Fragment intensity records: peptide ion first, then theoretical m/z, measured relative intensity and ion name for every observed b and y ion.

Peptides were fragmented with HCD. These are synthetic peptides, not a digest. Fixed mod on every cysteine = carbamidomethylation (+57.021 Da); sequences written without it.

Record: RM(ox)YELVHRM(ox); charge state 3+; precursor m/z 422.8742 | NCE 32
166.053 -> 200 = y1
230.110 -> 2700 = y3²⁺
279.644 -> 1300 = y4²⁺
298.628 -> 1000 = b4²⁺
304.144 -> 2300 = b2
322.154 -> 1400 = y2
336.187 -> 500 = y5²⁺
459.213 -> 10000 = y3
467.207 -> 5000 = b3
482.239 -> 200 = y7²⁺
558.282 -> 4500 = y4
596.250 -> 8999 = b4
671.366 -> 1200 = y5
709.334 -> 4800 = b5
800.408 -> 200 = y6
808.402 -> 700 = b6

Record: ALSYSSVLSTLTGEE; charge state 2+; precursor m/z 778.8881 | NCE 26
148.060 -> 8398 = y1
185.128 -> 2500 = b2
272.160 -> 1801 = b3
277.103 -> 1801 = y2
334.124 -> 3899 = y3
435.172 -> 10000 = y4
522.256 -> 900 = b5
548.256 -> 3401 = y5
609.288 -> 800 = b6
649.304 -> 3701 = y6
708.356 -> 2700 = b7
736.336 -> 6602 = y7
821.440 -> 2900 = b8
849.420 -> 5098 = y8
948.488 -> 500 = y9
1009.520 -> 600 = b10
1035.520 -> 500 = y10
1122.552 -> 1100 = y11
1223.652 -> 800 = b12

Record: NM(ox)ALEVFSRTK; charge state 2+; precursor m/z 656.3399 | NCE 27
147.113 -> 385 = y1
248.160 -> 1154 = y2
262.086 -> 10000 = b2
333.123 -> 7690 = b3
404.262 -> 769 = y3
446.207 -> 3076 = b4
490.282 -> 385 = y8²⁺
491.294 -> 2307 = y4
525.801 -> 1154 = y9²⁺
532.763 -> 385 = b9²⁺
575.249 -> 2307 = b5
599.318 -> 1923 = y10²⁺
638.362 -> 6538 = y5
674.318 -> 1154 = b6
737.430 -> 5386 = y6
866.473 -> 8076 = y7
979.557 -> 5000 = y8
1050.594 -> 7310 = y9
1064.519 -> 385 = b9

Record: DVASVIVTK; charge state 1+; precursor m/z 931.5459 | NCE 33
147.113 -> 1316 = y1
215.103 -> 3948 = b2
248.160 -> 5527 = y2
286.140 -> 5264 = b3
347.229 -> 6313 = y3
373.172 -> 7896 = b4
460.313 -> 7104 = y4
472.240 -> 10000 = b5
559.381 -> 1578 = y5
585.324 -> 8159 = b6
646.413 -> 1842 = y6
684.393 -> 1316 = b7
717.451 -> 1053 = y7
785.440 -> 263 = b8
816.519 -> 526 = y8

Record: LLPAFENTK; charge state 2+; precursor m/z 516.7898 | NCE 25
227.175 -> 800 = b2
403.706 -> 10000 = y7²⁺
460.248 -> 100 = y8²⁺
638.314 -> 300 = y5
709.352 -> 200 = y6
806.404 -> 1500 = y7

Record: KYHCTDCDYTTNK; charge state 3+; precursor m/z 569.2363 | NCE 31
147.113 -> 2500 = y1
215.116 -> 500 = b3²⁺
261.156 -> 4399 = y2
292.166 -> 900 = b2
295.131 -> 800 = b4²⁺
313.661 -> 600 = y5²⁺
345.655 -> 1600 = b5²⁺
362.203 -> 4099 = y3
403.169 -> 8398 = b6²⁺
429.224 -> 3501 = b3
451.190 -> 1300 = y7²⁺
463.251 -> 7998 = y4
483.184 -> 2600 = b7²⁺
540.697 -> 10000 = b8²⁺
589.255 -> 1100 = b4
622.229 -> 3000 = b9²⁺
626.314 -> 8301 = y5
639.242 -> 1400 = y10²⁺
672.753 -> 2300 = b10²⁺
690.303 -> 900 = b5
707.772 -> 1899 = y11²⁺
741.341 -> 6802 = y6
780.298 -> 1000 = b12²⁺
789.303 -> 1300 = y12²⁺
805.330 -> 2300 = b6
901.372 -> 4399 = y7
965.360 -> 400 = b7
1016.399 -> 2500 = y8
1080.387 -> 2400 = b8
1117.447 -> 900 = y9
1243.451 -> 600 = b9
1277.477 -> 800 = y10

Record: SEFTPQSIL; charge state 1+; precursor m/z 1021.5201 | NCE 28
217.082 -> 500 = b2
364.150 -> 800 = b3
460.277 -> 200 = y4
465.198 -> 1400 = b4
557.329 -> 10000 = y5
562.251 -> 200 = b5
658.377 -> 800 = y6
690.309 -> 500 = b6
777.341 -> 700 = b7
890.425 -> 800 = b8

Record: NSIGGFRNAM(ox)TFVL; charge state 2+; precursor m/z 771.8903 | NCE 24
132.102 -> 471 = y1
202.082 -> 2354 = b2
231.170 -> 4587 = y2
315.166 -> 3530 = b3
372.188 -> 1177 = b4
378.239 -> 706 = y3
479.286 -> 706 = y4
532.751 -> 2354 = b10²⁺
576.278 -> 353 = b6
583.275 -> 8589 = b11²⁺
656.809 -> 10000 = b12²⁺
671.353 -> 588 = y12²⁺
706.343 -> 7881 = b13²⁺
732.379 -> 588 = b7
846.422 -> 823 = b8
917.459 -> 941 = b9
967.503 -> 471 = y8
1064.494 -> 2705 = b10
1114.571 -> 588 = y9
1165.542 -> 2942 = b11
1171.593 -> 823 = y10
1228.614 -> 4707 = y11
1312.610 -> 4824 = b12
1341.698 -> 471 = y12
1411.679 -> 353 = b13

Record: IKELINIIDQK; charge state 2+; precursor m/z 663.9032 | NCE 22
147.113 -> 1000 = y1
242.186 -> 3501 = b2
275.171 -> 5601 = y2
371.229 -> 1700 = b3
390.198 -> 1801 = y3
484.313 -> 1100 = b4
503.282 -> 1200 = y4
597.397 -> 1700 = b5
607.361 -> 4399 = y10²⁺
616.366 -> 500 = y5
711.440 -> 800 = b6
730.409 -> 3201 = y6
824.524 -> 900 = b7
843.493 -> 2300 = y7
937.608 -> 1700 = b8
956.578 -> 3401 = y8
1052.635 -> 7300 = b9
1085.620 -> 10000 = y9
1180.694 -> 400 = b10

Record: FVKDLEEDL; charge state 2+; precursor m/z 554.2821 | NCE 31
132.102 -> 8901 = y1
247.129 -> 9102 = y2
366.700 -> 700 = b6²⁺
375.239 -> 500 = b3
376.171 -> 700 = y3
431.221 -> 800 = b7²⁺
488.735 -> 1600 = b8²⁺
490.266 -> 2300 = b4
505.214 -> 600 = y4
603.350 -> 2600 = b5
618.298 -> 200 = y5
732.393 -> 4299 = b6
861.420 -> 10000 = y7
960.488 -> 1000 = y8
976.462 -> 6001 = b8

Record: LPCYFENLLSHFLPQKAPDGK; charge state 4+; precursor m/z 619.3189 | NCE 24
204.134 -> 10000 = y2
211.144 -> 1818 = b2
416.214 -> 1818 = y4
420.732 -> 909 = y8²⁺
487.251 -> 1818 = y5
647.679 -> 909 = y17³⁺
662.854 -> 6362 = y12²⁺
687.021 -> 1818 = b17³⁺
702.034 -> 1818 = y18³⁺
719.396 -> 3635 = y13²⁺
755.377 -> 4546 = y19³⁺
757.714 -> 10000 = b19³⁺
761.363 -> 1818 = b12²⁺
787.728 -> 2727 = y20³⁺
817.905 -> 1818 = b13²⁺
840.457 -> 909 = y8
924.392 -> 1818 = b7
1037.476 -> 909 = b8

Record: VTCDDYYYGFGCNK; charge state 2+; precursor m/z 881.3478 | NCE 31
147.113 -> 300 = y1
201.123 -> 1801 = b2
261.156 -> 1801 = y2
361.154 -> 200 = b3
421.186 -> 1700 = y3
476.181 -> 400 = b4
478.208 -> 5898 = y4
591.208 -> 700 = b5
625.276 -> 2800 = y5
682.298 -> 10000 = y6
845.361 -> 8701 = y7
917.335 -> 200 = b7
1008.424 -> 6201 = y8
1171.488 -> 3000 = y9
1286.515 -> 2000 = y10
1401.542 -> 2500 = y11
1561.572 -> 1500 = y12
1662.620 -> 300 = y13

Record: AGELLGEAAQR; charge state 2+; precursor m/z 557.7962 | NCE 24
129.066 -> 400 = b2
175.119 -> 300 = y1
258.108 -> 2500 = b3
303.178 -> 300 = y2
371.193 -> 3000 = b4
372.704 -> 200 = y7²⁺
374.215 -> 600 = y3
429.246 -> 400 = y8²⁺
445.252 -> 1200 = y4
484.277 -> 2200 = b5
493.767 -> 200 = y9²⁺
541.298 -> 300 = b6
574.294 -> 900 = y5
631.316 -> 10000 = y6
670.341 -> 300 = b7
741.378 -> 200 = b8
744.400 -> 3701 = y7
857.484 -> 800 = y8

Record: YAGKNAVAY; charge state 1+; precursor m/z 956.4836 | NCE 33
235.108 -> 2700 = b2
420.224 -> 2500 = b4
534.267 -> 5298 = b5
605.304 -> 10000 = b6
704.373 -> 8398 = b7
775.410 -> 4700 = b8